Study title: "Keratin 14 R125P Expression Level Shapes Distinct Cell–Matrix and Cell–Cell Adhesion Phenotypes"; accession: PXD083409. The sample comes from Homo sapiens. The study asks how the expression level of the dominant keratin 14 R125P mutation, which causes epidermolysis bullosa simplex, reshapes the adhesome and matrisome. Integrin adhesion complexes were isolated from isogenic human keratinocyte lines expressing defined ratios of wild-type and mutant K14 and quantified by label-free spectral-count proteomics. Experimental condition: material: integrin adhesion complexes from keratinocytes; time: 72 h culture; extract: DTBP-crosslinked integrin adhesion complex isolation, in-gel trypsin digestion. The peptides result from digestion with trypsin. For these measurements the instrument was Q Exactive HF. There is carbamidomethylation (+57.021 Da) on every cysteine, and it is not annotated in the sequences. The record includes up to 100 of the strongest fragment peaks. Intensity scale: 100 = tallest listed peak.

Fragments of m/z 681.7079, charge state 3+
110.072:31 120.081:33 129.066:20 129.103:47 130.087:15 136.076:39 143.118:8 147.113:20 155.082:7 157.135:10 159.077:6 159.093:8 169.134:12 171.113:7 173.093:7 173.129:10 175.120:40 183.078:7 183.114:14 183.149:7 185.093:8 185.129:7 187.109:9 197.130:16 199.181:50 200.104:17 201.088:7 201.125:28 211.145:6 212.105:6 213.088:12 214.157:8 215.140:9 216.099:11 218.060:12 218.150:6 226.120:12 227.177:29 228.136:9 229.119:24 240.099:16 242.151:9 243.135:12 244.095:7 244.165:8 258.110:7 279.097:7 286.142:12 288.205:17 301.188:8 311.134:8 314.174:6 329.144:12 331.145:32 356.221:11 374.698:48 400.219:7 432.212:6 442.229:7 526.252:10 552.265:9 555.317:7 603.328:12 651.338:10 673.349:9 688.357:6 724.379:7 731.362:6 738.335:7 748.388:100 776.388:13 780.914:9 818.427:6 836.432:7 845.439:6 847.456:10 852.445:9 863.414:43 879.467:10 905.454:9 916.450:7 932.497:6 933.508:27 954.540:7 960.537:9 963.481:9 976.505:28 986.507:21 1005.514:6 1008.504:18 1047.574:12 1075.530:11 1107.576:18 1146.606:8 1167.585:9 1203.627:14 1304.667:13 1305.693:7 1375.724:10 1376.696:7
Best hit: LLEAQIATGGIIDPVH(+15.99)SHR
Conf.: 35%
Lower-ranked matches: LLEAQIATGGIIDPVHSH(+15.99)R (35%); something unlisted (30%)
Precursor neutral mass: 2042.102 Da
Explained peaks for the first candidate:
175.120	y1
552.265	y4
651.338	y5
748.388	y6
374.698	y6 2+
863.414	y7
432.212	y7 2+
976.505	y8
1146.606	y10
1203.627	y11
1304.667	y12
1375.724	y13
688.357	y13 2+
227.177	b2
356.221	b3
555.317	b5
954.540	b10
731.362	y6-NH3
199.181	a2
216.099	int(TGG)
228.136	int(GGI)
314.174	int(LEA)
442.229	int(LEAQ)
110.072	imm(H)